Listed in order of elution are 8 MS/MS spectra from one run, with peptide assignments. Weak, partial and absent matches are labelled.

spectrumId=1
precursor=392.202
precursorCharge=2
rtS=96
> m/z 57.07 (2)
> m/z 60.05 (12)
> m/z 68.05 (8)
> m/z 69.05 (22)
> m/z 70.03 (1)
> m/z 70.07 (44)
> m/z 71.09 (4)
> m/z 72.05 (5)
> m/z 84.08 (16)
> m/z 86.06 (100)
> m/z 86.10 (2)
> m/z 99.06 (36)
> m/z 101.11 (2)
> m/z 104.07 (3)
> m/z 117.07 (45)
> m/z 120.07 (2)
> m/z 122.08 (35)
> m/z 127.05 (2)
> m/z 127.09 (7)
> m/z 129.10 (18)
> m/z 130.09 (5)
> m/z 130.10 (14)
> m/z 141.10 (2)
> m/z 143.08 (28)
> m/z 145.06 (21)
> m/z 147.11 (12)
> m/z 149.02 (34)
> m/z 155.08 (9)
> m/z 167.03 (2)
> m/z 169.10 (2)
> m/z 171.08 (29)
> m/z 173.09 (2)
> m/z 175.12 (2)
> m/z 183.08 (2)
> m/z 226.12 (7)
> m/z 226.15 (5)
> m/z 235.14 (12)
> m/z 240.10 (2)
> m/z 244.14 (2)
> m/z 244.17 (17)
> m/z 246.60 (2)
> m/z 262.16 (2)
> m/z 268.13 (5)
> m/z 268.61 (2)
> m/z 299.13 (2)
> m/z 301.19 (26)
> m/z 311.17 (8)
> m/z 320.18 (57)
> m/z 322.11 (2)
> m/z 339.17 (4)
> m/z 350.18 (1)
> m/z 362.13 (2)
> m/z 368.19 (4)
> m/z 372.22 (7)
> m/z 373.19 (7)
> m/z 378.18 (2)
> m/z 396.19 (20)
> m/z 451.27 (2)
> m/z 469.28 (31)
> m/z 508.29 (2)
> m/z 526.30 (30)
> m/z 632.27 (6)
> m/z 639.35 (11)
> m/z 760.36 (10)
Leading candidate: GSP[Oxidation]GPAGPK (probable)
Calculated mass: 782.3923 Da | Explained intensity: 50% | Bonds covered: 7 of 8 | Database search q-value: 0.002 | Protein: Collagen alpha-1(I) chain (COL1A1, P02452)
Fragment annotation: 60.05 [imm S], 70.07 [imm P], 84.08 [imm K-NH3], 101.11 [imm K], 117.07 [a2], 127.05 [b2-H2O], 129.10 [y1-H2O], 130.09 [y1-NH3], 145.06 [b2], 147.11 [y1], 226.12 [int GPA], 226.15 [y2-H2O], 235.14 [y5++], 240.10 [b3-H2O], 244.17 [y2], 268.13 [int P[Oxidation]GP], 301.19 [y3], 320.18 [y7++], 339.17 [int P[Oxidation]GPA], 372.22 [y4], 396.19 [int P[Oxidation]GPAG], 469.28 [y5], 526.30 [y6], 639.35 [y7]

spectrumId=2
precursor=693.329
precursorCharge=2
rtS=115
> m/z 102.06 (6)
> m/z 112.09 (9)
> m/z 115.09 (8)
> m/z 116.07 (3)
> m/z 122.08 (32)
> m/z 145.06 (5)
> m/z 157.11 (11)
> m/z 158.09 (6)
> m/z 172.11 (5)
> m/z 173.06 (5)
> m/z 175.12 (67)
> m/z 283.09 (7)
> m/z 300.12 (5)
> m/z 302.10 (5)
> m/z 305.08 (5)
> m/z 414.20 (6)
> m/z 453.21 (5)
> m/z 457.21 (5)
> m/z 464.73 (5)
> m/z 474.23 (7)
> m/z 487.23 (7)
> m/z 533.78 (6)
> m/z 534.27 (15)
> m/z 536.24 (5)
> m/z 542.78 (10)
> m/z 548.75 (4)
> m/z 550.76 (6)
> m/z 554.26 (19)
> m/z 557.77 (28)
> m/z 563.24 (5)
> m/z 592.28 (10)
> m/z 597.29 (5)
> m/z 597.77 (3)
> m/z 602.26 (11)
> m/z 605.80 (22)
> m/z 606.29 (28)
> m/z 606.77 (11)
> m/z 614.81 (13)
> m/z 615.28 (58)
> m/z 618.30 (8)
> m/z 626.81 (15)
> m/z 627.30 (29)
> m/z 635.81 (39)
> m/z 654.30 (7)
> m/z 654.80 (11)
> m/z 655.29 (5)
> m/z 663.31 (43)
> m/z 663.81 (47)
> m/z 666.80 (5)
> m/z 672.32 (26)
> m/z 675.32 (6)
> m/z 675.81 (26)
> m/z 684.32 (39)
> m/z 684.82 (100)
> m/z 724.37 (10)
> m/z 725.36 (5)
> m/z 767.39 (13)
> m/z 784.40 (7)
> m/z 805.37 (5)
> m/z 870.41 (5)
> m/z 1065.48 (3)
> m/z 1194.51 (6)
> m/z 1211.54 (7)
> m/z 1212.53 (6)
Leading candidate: DGESGRPGRP[Oxidation]GER (likely)
Fragment annotation: 102.06 [imm E], 112.09 [imm R-NH3], 145.06 [a2], 157.11 [y1-H2O], 158.09 [y1-NH3], 173.06 [b2], 175.12 [y1], 300.12 [int P[Oxidation]GE], 302.10 [b3], 457.21 [y4-NH3], 474.23 [y4], 533.78 [y10-H2O++], 534.27 [y10-NH3++], 542.78 [y10++], 602.26 [b6], 626.81 [y12-H2O++], 627.30 [y12-NH3++], 635.81 [y12++], 684.32 [precursor-H2O++], 684.82 [precursor-NH3++], 767.39 [y7-NH3], 784.40 [y7], 1065.48 [b11-NH3], 1194.51 [b12-NH3], 1211.54 [b12]

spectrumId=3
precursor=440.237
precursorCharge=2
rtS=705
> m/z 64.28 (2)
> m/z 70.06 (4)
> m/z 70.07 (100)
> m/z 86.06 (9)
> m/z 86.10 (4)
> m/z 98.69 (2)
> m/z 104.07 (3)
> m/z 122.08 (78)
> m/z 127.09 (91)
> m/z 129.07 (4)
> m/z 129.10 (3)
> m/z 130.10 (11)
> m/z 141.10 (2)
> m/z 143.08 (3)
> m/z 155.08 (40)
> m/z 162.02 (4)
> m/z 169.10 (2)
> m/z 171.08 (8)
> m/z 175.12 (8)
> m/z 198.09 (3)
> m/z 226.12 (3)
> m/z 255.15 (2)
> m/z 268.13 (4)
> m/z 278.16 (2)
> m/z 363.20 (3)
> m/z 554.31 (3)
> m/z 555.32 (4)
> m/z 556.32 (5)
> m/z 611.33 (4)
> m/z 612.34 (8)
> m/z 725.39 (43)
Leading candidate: GPP[Oxidation]GP[Oxidation]PGLR (unlikely)
Fragment annotation: 70.07 [imm P], 86.10 [imm L/I], 127.09 [a2], 143.08 [int P[Oxidation]G-CO], 155.08 [b2], 171.08 [int P[Oxidation]G], 175.12 [y1], 268.13 [b3], 278.16 [y5++], 363.20 [y7++], 612.34 [y6], 725.39 [y7]

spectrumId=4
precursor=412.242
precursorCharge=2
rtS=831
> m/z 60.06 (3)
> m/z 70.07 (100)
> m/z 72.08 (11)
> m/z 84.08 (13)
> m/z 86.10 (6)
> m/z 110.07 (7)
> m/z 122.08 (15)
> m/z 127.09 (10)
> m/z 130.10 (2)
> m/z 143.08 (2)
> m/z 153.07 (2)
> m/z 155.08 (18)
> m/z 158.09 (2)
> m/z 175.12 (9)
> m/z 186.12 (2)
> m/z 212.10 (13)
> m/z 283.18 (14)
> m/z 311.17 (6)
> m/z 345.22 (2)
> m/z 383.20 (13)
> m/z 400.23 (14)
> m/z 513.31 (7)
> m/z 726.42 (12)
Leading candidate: PGGVLPGAR (confident)
Calculated mass: 822.4712 Da | Explained intensity: 83% | Bonds covered: 6 of 8 | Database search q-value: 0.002 | Protein: Elastin (ELN, P15502) | Specificity: one end was not made by the enzyme
Fragment annotation: 70.07 [imm P], 72.08 [imm V], 86.10 [imm L/I], 127.09 [a2], 155.08 [b2], 158.09 [y1-NH3], 175.12 [y1], 212.10 [b3], 283.18 [a4], 311.17 [b4], 383.20 [y4-NH3], 400.23 [y4], 513.31 [y5], 726.42 [y8]

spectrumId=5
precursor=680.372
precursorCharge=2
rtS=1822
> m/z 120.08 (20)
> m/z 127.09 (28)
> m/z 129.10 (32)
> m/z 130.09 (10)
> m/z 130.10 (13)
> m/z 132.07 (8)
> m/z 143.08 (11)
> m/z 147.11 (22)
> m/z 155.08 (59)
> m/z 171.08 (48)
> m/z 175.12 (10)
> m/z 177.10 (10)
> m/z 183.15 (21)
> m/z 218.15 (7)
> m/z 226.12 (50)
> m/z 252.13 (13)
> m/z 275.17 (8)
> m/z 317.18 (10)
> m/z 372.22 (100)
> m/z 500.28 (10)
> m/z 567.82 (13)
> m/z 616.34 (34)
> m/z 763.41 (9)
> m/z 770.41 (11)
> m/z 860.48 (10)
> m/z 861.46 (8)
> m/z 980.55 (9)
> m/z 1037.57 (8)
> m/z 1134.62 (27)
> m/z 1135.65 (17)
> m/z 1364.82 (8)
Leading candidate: AGPPGPIGNVGAPGAK (confident)
Calculated mass: 1358.7306 Da | Explained intensity: 68% | Bonds covered: 10 of 15 | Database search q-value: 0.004 | Protein: Collagen alpha-1(I) chain (COL1A1, P02452) | Specificity: one end was not made by the enzyme
Fragment annotation: 127.09 [int GP-CO], 129.10 [y1-H2O], 130.09 [y1-NH3], 147.11 [y1], 155.08 [int GP], 218.15 [y2], 226.12 [b3], 252.13 [int GPP], 275.17 [y3], 372.22 [y4], 500.28 [y6], 567.82 [y13++], 616.34 [y14++], 770.41 [y9], 980.55 [y11], 1037.57 [y12], 1134.62 [y13]

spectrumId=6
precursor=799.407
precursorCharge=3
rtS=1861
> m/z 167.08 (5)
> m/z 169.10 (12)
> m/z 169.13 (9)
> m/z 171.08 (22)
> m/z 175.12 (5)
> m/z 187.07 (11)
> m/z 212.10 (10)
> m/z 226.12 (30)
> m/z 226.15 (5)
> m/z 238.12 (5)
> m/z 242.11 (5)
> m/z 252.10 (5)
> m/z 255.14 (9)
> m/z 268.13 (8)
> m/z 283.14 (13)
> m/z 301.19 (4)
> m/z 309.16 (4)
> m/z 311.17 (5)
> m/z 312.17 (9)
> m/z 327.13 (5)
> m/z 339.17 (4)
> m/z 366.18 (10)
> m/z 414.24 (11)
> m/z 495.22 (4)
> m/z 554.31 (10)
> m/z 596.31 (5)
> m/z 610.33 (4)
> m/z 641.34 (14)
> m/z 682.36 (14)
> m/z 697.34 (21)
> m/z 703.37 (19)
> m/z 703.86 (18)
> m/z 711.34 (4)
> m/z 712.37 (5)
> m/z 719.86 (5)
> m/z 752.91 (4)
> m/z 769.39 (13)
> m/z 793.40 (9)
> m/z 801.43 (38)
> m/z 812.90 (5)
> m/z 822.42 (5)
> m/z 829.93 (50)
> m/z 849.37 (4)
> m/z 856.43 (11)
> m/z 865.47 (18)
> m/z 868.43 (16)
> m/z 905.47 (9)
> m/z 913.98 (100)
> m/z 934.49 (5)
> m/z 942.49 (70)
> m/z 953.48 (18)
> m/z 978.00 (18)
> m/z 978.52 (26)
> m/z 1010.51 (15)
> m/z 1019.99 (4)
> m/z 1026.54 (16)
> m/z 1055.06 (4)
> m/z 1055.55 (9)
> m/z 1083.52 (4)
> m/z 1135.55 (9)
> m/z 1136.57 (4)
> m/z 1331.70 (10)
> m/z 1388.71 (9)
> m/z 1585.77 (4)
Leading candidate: GETGPAGPAGPVGP[Oxidation]VGARGP[Oxidation]AGPQGPR (unlikely) or GETGPAGPAGPVGPVGARGP[Oxidation]AGP[Oxidation]QGPR (unlikely)
Localization is not certain.
Fragment annotation, assuming the first: 169.10 [int PA], 171.08 [int GP[Oxidation]], 175.12 [y1], 187.07 [b2], 226.12 [int PQ], 242.11 [int GP[Oxidation]A], 255.14 [y2-NH3], 283.14 [int GPQ], 311.17 [int GPVG], 312.17 [y3-NH3], 327.13 [b4-H2O], 339.17 [int P[Oxidation]AGP], 495.22 [b6-H2O], 554.31 [y5], 682.36 [y7], 703.37 [y15++], 752.91 [y16++], 793.40 [precursor-H2O+++], 801.43 [y17++], 829.93 [y18++], 865.47 [y19++], 905.47 [y20-NH3++], 913.98 [y20++], 942.49 [y21++], 978.00 [y22++], 1026.54 [y23++], 1055.06 [y24++], 1055.55 [y24++ 13C], 1136.57 [y12], 1331.70 [y14-NH3], 1388.71 [b17]

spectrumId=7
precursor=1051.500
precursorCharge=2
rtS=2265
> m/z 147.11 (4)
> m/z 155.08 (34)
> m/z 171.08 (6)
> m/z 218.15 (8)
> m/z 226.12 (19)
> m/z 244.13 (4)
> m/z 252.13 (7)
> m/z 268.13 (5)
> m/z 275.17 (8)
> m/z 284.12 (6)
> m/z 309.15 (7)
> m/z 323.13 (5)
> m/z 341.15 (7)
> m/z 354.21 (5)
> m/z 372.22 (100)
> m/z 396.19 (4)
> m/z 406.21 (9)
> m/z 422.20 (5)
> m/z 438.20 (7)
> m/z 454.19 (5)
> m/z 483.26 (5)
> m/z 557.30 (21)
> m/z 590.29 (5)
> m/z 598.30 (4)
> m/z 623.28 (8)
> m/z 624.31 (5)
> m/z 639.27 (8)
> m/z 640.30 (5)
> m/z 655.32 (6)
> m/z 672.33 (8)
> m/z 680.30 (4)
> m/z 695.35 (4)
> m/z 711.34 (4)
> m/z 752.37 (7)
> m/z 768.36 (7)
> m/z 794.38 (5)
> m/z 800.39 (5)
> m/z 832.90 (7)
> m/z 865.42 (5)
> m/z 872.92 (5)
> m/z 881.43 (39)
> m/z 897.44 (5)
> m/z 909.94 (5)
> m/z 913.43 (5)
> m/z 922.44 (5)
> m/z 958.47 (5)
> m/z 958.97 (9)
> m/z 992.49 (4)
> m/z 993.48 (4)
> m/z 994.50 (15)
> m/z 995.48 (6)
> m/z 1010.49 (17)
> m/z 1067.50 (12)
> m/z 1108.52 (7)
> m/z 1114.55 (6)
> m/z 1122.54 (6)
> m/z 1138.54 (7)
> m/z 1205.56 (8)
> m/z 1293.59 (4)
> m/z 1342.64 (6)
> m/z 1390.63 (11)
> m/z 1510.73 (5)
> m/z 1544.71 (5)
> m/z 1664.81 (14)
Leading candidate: no confident match

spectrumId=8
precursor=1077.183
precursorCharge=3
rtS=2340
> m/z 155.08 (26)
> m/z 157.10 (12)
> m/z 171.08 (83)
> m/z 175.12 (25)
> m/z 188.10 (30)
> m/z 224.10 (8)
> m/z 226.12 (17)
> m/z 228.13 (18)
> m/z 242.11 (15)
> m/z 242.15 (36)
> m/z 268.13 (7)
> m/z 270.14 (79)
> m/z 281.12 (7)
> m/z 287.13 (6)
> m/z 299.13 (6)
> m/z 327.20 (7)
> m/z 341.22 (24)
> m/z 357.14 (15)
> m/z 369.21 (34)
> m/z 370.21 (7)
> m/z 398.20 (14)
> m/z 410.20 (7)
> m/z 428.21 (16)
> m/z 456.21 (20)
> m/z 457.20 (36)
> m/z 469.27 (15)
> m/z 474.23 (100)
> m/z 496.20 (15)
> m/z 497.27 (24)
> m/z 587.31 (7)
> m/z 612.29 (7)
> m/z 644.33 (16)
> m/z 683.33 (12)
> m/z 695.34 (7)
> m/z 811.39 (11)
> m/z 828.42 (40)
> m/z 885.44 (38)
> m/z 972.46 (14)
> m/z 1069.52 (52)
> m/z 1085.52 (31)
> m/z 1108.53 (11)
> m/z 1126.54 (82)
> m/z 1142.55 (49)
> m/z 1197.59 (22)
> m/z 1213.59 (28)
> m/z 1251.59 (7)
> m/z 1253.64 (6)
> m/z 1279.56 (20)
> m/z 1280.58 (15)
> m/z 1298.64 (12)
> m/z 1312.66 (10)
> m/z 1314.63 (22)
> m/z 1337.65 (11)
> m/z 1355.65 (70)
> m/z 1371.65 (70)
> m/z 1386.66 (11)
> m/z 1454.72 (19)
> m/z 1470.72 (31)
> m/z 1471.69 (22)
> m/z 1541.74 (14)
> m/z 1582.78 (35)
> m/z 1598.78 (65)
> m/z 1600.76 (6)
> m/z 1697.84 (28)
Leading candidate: GPSGP[Oxidation]P[Oxidation]GPDGNKGEP[Oxidation]GVVGAVGTAGPSGPSGLP[Oxidation]GER (unlikely) or GPSGPP[Oxidation]GP[Oxidation]DGNKGEP[Oxidation]GVVGAVGTAGPSGPSGLP[Oxidation]GER (unlikely)
Localization is not certain.
Fragment annotation, assuming the first: 155.08 [b2], 157.10 [int GV], 171.08 [int GP[Oxidation]], 175.12 [y1], 224.10 [b3-H2O], 226.12 [int AGP], 228.13 [int VGA], 242.11 [b3], 268.13 [int P[Oxidation]GP], 270.14 [int P[Oxidation]GV], 281.12 [b4-H2O], 287.13 [y2-NH3], 299.13 [b4], 327.20 [int VVGA], 357.14 [int GEP[Oxidation]G], 369.21 [int P[Oxidation]GVV], 428.21 [int KGEP[Oxidation]], 457.20 [y4-NH3], 474.23 [y4], 496.20 [int P[Oxidation]P[Oxidation]GPD], 497.27 [int P[Oxidation]GVVGA], 587.31 [y5], 644.33 [y6], 811.39 [y8-NH3], 828.42 [y8], 885.44 [y9], 1069.52 [y11], 1108.53 [y12-H2O], 1126.54 [y12], 1197.59 [y13], 1279.56 [b14], 1298.64 [y14], 1337.65 [y15-H2O], 1355.65 [y15], 1454.72 [y16], 1582.78 [y18]

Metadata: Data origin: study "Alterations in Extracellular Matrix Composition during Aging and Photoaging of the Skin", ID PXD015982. organism=Homo sapiens. Cryo-milled skin was extracted step-wise into a cellular fraction (NaCl/CHAPS), a soluble ECM fraction (chaotrope) and an insoluble ECM fraction (CNBr digest). Each fraction was digested by FASP with trypsin and analysed by nanoLC C18 120-min gradient on an LTQ Orbitrap Velos with top-20 CID. Conditions of this sample: material: skin, hip; extract: insoluble ECM fraction (CNBr digest). The sample was digested using trypsin. The peptides were measured on LTQ Orbitrap Velos.